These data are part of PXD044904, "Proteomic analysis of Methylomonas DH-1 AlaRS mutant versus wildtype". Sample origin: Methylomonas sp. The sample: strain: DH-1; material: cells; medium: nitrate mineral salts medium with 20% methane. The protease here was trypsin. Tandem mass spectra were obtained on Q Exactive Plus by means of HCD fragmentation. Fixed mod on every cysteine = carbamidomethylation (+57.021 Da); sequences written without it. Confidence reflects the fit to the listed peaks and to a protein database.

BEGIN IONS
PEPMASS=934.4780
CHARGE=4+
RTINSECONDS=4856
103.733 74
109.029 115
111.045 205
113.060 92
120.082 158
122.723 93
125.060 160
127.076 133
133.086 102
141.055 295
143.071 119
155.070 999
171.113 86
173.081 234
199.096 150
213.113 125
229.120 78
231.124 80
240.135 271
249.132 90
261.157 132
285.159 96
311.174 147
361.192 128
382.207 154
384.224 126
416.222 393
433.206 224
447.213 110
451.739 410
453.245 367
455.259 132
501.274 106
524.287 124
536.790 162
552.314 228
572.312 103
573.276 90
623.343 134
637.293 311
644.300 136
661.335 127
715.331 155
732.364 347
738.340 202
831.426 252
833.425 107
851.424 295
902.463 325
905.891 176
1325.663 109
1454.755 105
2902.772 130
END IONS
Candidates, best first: no peptide assigned
Measured neutral mass: 3733.883 Da